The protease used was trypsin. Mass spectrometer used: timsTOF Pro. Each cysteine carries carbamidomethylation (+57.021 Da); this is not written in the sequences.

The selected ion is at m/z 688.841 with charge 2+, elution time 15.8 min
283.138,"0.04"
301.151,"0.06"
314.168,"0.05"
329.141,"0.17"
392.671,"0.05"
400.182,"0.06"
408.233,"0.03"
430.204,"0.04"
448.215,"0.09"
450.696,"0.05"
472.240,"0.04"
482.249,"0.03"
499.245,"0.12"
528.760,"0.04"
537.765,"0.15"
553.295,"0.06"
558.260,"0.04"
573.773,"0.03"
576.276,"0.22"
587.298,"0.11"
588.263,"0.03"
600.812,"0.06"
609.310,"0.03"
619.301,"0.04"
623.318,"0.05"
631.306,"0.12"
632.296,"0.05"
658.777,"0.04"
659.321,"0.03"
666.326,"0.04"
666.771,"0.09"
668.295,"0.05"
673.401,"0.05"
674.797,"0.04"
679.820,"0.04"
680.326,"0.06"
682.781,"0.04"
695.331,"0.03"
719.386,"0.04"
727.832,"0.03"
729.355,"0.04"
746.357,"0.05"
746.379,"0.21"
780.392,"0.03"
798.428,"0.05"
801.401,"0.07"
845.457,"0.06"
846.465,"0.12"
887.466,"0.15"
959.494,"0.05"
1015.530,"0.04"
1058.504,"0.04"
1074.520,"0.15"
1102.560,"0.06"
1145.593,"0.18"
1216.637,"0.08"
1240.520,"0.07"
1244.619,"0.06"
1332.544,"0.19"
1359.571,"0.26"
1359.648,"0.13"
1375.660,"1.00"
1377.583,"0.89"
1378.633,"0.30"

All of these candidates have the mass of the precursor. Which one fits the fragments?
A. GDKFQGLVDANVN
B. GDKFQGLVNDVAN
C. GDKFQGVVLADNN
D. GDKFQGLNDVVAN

B = GDKFQGLVNDVAN. Per candidate, the matched b and y ions number 8 for A, 12 for B, 5 for C and 10 for D.

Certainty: 99%
Interpreted peaks:
- 283.138: b3-H2O
- 301.151: b3
- 400.182: y4-H2O
- 430.204: b4-H2O
- 448.215: b4
- 528.760: b10-H2O++
- 537.765: b10++
- 558.260: b5-H2O
- 576.276: b5
- 587.298: b11++
- 631.306: y6
- 680.326: p-NH3++
- 729.355: b7-NH3
- 746.379: b7
- 801.401: y8
- 845.457: b8
- 959.494: b9
- 1074.520: b10
- 1216.637: a12
- 1244.619: b12